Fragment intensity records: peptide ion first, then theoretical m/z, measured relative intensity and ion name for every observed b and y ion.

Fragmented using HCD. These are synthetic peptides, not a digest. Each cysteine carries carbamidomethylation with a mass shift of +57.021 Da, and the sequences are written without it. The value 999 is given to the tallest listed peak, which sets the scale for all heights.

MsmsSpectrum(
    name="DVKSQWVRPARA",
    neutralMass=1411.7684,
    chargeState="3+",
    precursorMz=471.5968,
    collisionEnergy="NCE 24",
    peaks=[(215.10, 89, "b2"), (414.25, 25, "y4"), (428.25, 25, "y7++"), (492.28, 51, "y8++"), (500.27, 13, "b8++"), (535.80, 796, "y9++"), (599.84, 999, "y10++")]
)

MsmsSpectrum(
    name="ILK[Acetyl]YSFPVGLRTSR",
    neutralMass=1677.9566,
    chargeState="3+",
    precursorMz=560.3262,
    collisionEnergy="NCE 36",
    peaks=[(175.12, 50, "y1"), (227.18, 60, "b2"), (345.21, 10, "y6++"), (363.20, 20, "y3"), (397.28, 80, "b3"), (443.27, 240, "y8++"), (516.80, 130, "y9++"), (560.32, 539, "y10++"), (641.85, 999, "y11++"), (689.41, 20, "y6"), (726.90, 749, "y12++"), (783.44, 180, "y13++"), (885.53, 60, "y8"), (1119.63, 20, "y10")]
)

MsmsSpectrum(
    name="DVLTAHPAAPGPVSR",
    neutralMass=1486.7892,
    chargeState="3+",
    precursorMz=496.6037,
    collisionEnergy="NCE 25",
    peaks=[(215.10, 210, "b2"), (229.64, 20, "y4++"), (306.68, 120, "y6++"), (328.19, 20, "b3"), (426.24, 30, "y9++"), (458.27, 30, "y4"), (494.77, 70, "y10++"), (515.29, 40, "y5"), (530.29, 40, "y11++"), (580.81, 270, "y12++"), (612.35, 90, "y6"), (637.35, 999, "y13++"), (683.38, 20, "y7"), (754.42, 20, "y8"), (851.47, 240, "y9"), (876.46, 40, "b9")]
)

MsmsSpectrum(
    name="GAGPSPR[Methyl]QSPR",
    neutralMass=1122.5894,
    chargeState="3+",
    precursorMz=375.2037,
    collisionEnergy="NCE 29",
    peaks=[(129.07, 150, "b2"), (175.12, 30, "y1"), (186.09, 20, "b3"), (272.17, 10, "y2"), (359.20, 20, "y3"), (377.72, 210, "y6++"), (421.24, 400, "y7++"), (469.76, 320, "y8++"), (487.26, 30, "y4"), (498.27, 999, "y9++")]
)

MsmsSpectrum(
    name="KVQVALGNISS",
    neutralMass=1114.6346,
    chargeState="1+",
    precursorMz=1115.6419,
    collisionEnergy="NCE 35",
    peaks=[(228.17, 90, "b2"), (356.23, 480, "b3"), (455.30, 659, "b4"), (477.23, 30, "y5"), (526.33, 999, "b5"), (590.31, 60, "y6"), (639.42, 849, "b6"), (661.35, 70, "y7"), (696.44, 400, "b7"), (760.42, 50, "y8"), (810.48, 629, "b8"), (923.57, 569, "b9"), (1010.60, 150, "b10")]
)

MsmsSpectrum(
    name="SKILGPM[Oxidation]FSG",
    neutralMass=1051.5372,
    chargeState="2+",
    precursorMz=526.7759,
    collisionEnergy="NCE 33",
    peaks=[(163.07, 709, "y2"), (216.13, 949, "b2"), (298.69, 220, "b6++"), (310.14, 220, "y3"), (329.22, 809, "b3"), (372.21, 210, "b7++"), (442.30, 999, "b4"), (457.18, 60, "y4"), (499.32, 450, "b5"), (554.23, 410, "y5"), (611.25, 460, "y6"), (743.41, 549, "b7"), (837.42, 90, "y8"), (890.48, 180, "b8")]
)

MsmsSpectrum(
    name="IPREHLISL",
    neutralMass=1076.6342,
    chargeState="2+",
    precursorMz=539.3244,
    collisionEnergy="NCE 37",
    peaks=[(110.07, 20, "imm(H)"), (132.10, 100, "y1"), (219.13, 170, "y2"), (317.18, 360, "b5++"), (367.25, 30, "b3"), (373.72, 280, "b6++"), (430.26, 20, "b7++"), (473.78, 30, "b8++"), (496.29, 40, "b4"), (633.35, 999, "b5"), (746.43, 420, "b6"), (859.51, 50, "b7"), (867.50, 30, "y7"), (964.56, 100, "y8")]
)

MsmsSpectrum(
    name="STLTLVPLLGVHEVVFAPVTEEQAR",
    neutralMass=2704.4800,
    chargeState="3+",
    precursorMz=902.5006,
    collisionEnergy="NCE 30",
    peaks=[(175.12, 30, "y1"), (189.09, 131, "b2"), (302.17, 40, "b3"), (374.21, 20, "y3"), (403.22, 121, "b4"), (465.24, 101, "y8++"), (503.26, 50, "y4"), (516.30, 81, "b5"), (615.37, 50, "b6"), (632.30, 20, "y5"), (733.35, 71, "y6"), (806.41, 121, "y14++"), (832.42, 50, "y7"), (884.45, 81, "y16++"), (929.47, 504, "y8"), (941.00, 50, "y17++"), (997.54, 20, "y18++"), (1000.51, 242, "y9"), (1046.07, 999, "y19++"), (1095.60, 242, "y20++"), (1147.57, 282, "y10"), (1152.14, 91, "y21++"), (1202.67, 151, "y22++"), (1246.64, 222, "y11"), (1345.71, 151, "y12"), (1474.75, 111, "y13"), (1611.81, 101, "y14")]
)

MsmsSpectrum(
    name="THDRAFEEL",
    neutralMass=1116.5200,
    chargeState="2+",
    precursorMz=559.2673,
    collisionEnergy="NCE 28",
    peaks=[(132.10, 180, "y1"), (239.11, 320, "b2"), (261.14, 40, "y2"), (291.14, 10, "b5++"), (354.14, 30, "b3"), (364.68, 100, "b6++"), (390.19, 20, "y3"), (429.20, 480, "b7++"), (493.72, 999, "b8++"), (508.74, 370, "y8++"), (510.24, 40, "b4"), (537.26, 40, "y4"), (581.28, 60, "b5"), (728.35, 170, "b6"), (764.39, 60, "y6"), (857.39, 380, "b7"), (879.42, 480, "y7"), (986.43, 250, "b8"), (1016.48, 20, "y8")]
)

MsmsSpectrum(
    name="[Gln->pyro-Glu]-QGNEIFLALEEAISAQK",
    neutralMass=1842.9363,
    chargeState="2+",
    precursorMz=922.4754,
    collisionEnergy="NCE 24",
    peaks=[(147.11, 150, "y1"), (275.17, 120, "y2"), (283.10, 150, "b3"), (346.21, 250, "y3"), (412.15, 899, "b4"), (433.24, 899, "y4"), (525.23, 999, "b5"), (546.32, 190, "y5"), (617.36, 180, "y6"), (660.36, 30, "y12++"), (672.30, 999, "b6"), (716.91, 30, "y13++"), (746.40, 280, "y7"), (785.38, 629, "b7"), (838.45, 140, "y15++"), (856.42, 659, "b8"), (875.45, 579, "y8"), (969.50, 230, "b9"), (988.53, 759, "y9"), (1059.57, 969, "y10"), (1098.55, 110, "b10"), (1172.65, 500, "y11"), (1227.59, 90, "b11"), (1298.63, 160, "b12"), (1319.72, 759, "y12"), (1411.71, 60, "b13"), (1432.80, 40, "y13")]
)

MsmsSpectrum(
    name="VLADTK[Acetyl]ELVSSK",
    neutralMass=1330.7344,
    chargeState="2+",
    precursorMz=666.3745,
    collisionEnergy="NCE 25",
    peaks=[(147.11, 120, "y1"), (213.16, 549, "b2"), (234.14, 60, "y2"), (284.20, 120, "b3"), (321.18, 280, "y3"), (399.22, 60, "b4"), (420.25, 100, "y4"), (467.27, 60, "y8++"), (524.78, 20, "y9++"), (533.33, 50, "y5"), (560.30, 240, "y10++"), (616.84, 200, "y11++"), (662.37, 110, "y6"), (799.42, 70, "b7"), (832.48, 100, "y7"), (912.50, 50, "b8"), (933.53, 180, "y8"), (1011.57, 70, "b9"), (1048.55, 340, "y9"), (1119.59, 999, "y10"), (1232.67, 50, "y11")]
)

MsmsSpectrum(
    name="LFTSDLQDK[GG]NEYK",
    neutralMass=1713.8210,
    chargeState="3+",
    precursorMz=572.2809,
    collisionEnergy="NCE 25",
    peaks=[(147.11, 80, "y1"), (261.16, 230, "b2"), (310.18, 130, "y2"), (362.21, 30, "b3"), (398.20, 20, "y5++"), (455.72, 40, "y6++"), (553.26, 80, "y4"), (564.27, 20, "b5"), (576.29, 100, "y8++"), (633.80, 80, "y9++"), (677.32, 220, "y10++"), (727.84, 999, "y11++"), (795.40, 60, "y5"), (801.38, 460, "y12++"), (910.43, 210, "y6"), (1038.49, 120, "y7"), (1151.57, 50, "y8"), (1266.60, 30, "y9")]
)

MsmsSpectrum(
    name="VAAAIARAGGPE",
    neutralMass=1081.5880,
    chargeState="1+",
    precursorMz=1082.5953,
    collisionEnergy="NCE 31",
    peaks=[(242.15, 150, "b3"), (245.11, 120, "y2"), (313.19, 579, "b4"), (426.27, 430, "b5"), (430.19, 110, "y5"), (497.31, 190, "b6"), (586.29, 140, "y6"), (653.41, 999, "b7"), (657.33, 110, "y7"), (724.45, 210, "b8"), (770.42, 110, "y8"), (781.47, 180, "b9"), (838.49, 320, "b10"), (841.45, 70, "y9"), (912.49, 100, "y10"), (935.54, 180, "b11")]
)